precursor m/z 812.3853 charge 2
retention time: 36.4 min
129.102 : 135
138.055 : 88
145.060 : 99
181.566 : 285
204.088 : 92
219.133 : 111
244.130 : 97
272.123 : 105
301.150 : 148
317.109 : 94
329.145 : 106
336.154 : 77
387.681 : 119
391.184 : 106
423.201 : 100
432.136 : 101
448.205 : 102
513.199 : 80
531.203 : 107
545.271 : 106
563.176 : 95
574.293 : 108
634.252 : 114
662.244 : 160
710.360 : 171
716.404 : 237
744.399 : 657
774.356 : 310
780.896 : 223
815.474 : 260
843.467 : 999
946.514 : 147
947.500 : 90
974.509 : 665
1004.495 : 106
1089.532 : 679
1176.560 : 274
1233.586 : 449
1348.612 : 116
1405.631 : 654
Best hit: ASGRTTGIVMDSGDGVT
Reliability: 0.99
Modified residues: none
Bonds covered: 9 of 16
Cleavage: one end was not made by the enzyme
Residues the ladder does not order: A1-T6, G7-I8, V16-T17
Peak identities: 145.060 = int(SG), 219.133 = y2, 272.123 = int(DGV), 317.109 = int(SGDG), 329.145 = int(GDGV), 391.184 = y4, 448.205 = y5, 545.271 = b11(2+), 574.293 = b6, 716.404 = a8, 744.399 = b8, 815.474 = a9, 843.467 = b9, 946.514 = a10, 974.509 = b10, 1089.532 = b11, 1176.560 = b12, 1233.586 = b13, 1348.612 = b14, 1405.631 = b15

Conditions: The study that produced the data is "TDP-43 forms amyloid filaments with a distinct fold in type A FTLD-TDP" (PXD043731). The analysed material came from Homo sapiens. Digestion: chymotrypsin. These are HCD spectra acquired on Orbitrap Eclipse.